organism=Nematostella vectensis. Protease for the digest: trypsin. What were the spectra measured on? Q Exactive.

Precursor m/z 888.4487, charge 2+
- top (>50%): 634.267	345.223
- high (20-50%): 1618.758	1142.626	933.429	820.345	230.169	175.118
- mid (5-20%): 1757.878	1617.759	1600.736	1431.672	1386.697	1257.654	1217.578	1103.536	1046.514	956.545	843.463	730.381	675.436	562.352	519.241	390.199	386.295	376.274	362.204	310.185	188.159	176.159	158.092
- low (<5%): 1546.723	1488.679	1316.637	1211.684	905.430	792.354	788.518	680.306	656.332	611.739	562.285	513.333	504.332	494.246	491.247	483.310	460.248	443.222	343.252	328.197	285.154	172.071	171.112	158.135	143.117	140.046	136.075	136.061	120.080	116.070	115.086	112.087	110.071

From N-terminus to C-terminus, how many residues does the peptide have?
13 residues in total.

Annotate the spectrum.
  345.223 y3
  634.267 b3
  175.118 y1
  230.169 cleaved tag
  1142.626 y10
  933.429 b5
  820.345 b4
  1046.514 b6
  1431.672 b10
  390.199 b1
  730.381 y7
  362.204 a1
  843.463 y8
  158.092 y1-NH3
  519.241 b2
  1217.578 b8
  1386.697 y12
  1103.536 b7
  956.545 y9
  1257.654 y11
  328.197 y3-NH3
  491.247 a2
  905.430 a5
  143.117 internal LG-CO
  792.354 a4
  112.087 imm(R-NH3)
  443.222 y4-NH3
  460.248 y4
  171.112 internal LG
  172.071 internal GN
  1316.637 b9
  1488.679 b11
  656.332 y6-NH3
  285.154 internal LGN

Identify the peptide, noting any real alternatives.
  [+229.1629]-C[+57.0215]EDWLLGNVDGLR [near certain, 99%]